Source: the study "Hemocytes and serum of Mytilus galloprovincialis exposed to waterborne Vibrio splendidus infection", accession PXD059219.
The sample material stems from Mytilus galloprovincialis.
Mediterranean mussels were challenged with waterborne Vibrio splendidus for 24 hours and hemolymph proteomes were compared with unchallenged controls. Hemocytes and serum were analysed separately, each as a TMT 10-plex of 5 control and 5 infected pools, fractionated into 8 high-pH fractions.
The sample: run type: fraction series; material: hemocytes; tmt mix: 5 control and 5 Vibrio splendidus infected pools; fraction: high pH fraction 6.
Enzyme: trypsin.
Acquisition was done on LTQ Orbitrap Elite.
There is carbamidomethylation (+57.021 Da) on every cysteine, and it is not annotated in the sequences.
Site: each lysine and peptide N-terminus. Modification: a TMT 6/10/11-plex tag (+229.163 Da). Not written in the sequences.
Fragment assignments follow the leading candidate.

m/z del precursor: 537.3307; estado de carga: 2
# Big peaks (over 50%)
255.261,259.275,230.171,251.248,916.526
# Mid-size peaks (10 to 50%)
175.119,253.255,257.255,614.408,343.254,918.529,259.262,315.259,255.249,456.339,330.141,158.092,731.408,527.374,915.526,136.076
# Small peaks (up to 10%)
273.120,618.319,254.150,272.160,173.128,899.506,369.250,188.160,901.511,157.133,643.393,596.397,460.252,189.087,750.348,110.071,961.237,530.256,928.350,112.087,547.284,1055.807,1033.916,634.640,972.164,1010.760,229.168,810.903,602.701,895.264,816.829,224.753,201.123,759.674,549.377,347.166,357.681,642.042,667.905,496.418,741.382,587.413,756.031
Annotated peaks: y1 at 175.119 | y3 at 347.166 | y4 at 460.252 | y5 at 547.284 | y6 at 618.319 | y7 at 731.408 | b1 at 343.254 | b2 at 456.339 | b3 at 527.374 | b4 at 614.408 | y1-NH3 at 158.092 | y2-NH3 at 273.120 | y3-NH3 at 330.141 | y5-NH3 at 530.256 | b4-H2O at 596.397 | a1 at 315.259 | internal-LAS-H2O at 254.150 | internal-LAS at 272.160 | immonium R-NH3 at 112.087 | intact tag at 230.171
Call: ILASLGDR
Reliability: confident, 99%
Formula: C44[13C]4H85N12[15N]O14; Mass error: +2.3 ppm; Bonds covered: 6 of 7; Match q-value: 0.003; Source protein: PID domain-containing protein (MGAL_10B049982, A0A8B6G9Q0); Location: 7-14; Precursor neutral mass: 1072.647 Da